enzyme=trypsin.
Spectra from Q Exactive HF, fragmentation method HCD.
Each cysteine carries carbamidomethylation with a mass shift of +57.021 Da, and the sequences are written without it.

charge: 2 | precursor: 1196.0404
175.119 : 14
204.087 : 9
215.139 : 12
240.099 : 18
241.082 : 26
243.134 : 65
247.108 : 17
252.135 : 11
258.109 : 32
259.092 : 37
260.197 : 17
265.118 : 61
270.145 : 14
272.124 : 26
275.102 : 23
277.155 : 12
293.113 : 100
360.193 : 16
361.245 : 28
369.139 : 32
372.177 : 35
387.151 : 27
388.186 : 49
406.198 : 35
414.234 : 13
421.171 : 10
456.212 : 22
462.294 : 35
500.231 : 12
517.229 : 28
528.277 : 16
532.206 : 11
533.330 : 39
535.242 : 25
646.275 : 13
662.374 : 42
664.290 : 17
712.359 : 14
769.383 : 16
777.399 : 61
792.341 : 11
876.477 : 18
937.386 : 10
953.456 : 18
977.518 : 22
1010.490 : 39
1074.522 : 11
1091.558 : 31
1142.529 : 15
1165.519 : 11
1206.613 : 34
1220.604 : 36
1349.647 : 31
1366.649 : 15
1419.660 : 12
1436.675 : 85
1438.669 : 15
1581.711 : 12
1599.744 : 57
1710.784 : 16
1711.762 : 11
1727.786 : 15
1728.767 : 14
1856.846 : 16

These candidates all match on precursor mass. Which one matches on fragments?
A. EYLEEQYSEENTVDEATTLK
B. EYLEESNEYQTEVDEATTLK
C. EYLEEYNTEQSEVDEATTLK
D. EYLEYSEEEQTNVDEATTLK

A

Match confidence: 99%
Ions assigned: 260.197 (y2); 361.245 (y3); 462.294 (y4); 533.330 (y5); 662.374 (y6); 777.399 (y7); 876.477 (y8); 977.518 (y9); 1091.558 (y10); 1220.604 (y11); 1349.647 (y12); 1436.675 (y13); 1599.744 (y14); 1727.786 (y15); 1856.846 (y16); 293.113 (b2); 406.198 (b3); 535.242 (b4); 664.290 (b5); 792.341 (b6); 1074.522 (y10-NH3); 1419.660 (y13-NH3); 1710.784 (y15-NH3); 275.102 (b2-H2O); 388.186 (b3-H2O); 517.229 (b4-H2O); 646.275 (b5-H2O); 937.386 (b7-H2O); 265.118 (a2); 215.139 (int. TL); 240.099 (int. EQ-H2O); 241.082 (int. EE-H2O); 243.134 (int. LE); 258.109 (int. EQ); 259.092 (int. EE); 277.155 (int. YL); 369.139 (int. EEQ-H2O); 372.177 (int. LEE); 387.151 (int. EEQ); 421.171 (int. EQY)